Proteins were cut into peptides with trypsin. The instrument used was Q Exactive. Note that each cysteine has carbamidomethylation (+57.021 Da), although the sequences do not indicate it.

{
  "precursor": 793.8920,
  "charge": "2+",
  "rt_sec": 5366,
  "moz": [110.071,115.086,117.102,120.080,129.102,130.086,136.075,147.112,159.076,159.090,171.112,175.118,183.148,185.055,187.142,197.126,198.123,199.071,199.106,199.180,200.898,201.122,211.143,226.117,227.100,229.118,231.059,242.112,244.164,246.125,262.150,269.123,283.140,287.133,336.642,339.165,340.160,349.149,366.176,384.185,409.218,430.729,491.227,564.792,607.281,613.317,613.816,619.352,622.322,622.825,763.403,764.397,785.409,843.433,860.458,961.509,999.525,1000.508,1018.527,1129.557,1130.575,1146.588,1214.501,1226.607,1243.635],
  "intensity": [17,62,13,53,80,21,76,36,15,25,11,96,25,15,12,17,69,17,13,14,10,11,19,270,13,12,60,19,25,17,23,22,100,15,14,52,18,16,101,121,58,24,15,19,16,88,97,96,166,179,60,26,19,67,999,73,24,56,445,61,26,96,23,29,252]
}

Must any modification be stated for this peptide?
The answer is no.

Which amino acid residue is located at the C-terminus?
That is arginine (R).

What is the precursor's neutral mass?
By the relation M = (m/z − 1.00728) × 2, M is 1585.769 Da.

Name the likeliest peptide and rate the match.
DDIPQGTPGSPIFSR
Conf.: 0.99

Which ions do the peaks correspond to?
175.12 y1, 262.15 y2, 409.22 y3, 619.35 y5, 763.40 y7, 860.46 y8, 430.73 y8^2, 961.51 y9, 1018.53 y10, 1146.59 y11, 1243.64 y12, 622.32 y12^2, 231.06 b2, 843.43 y8-NH3, 1000.51 y10-H2O, 1129.56 y11-NH3, 564.79 y11-H2O^2, 1226.61 y12-NH3, 613.32 y12-H2O^2, 613.82 y12-NH3^2, 159.08 int. GT, 171.11 int. TP-CO, 183.15 int. IP-CO, 198.12 int. PQ-CO, 199.11 int. TP, 201.12 int. DI-CO, 211.14 int. IP, 226.12 int. PQ, 229.12 int. DI, 242.11 int. PGS, 269.12 int. QGT-H2O, 283.14 int. PQG, 287.13 int. QGT, 339.17 int. PGSP, 384.19 int. PQGT, 120.08 imm(F), 622.83 y12^2 isotope

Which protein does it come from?
TMEM38 (MEDL_2518, A0A8S3PTQ0), residues 36 to 50.

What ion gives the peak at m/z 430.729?
It is y8^2 at m/z 430.729: the last 8 residues (PGSPIFSR), charge 2+.

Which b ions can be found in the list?
b2.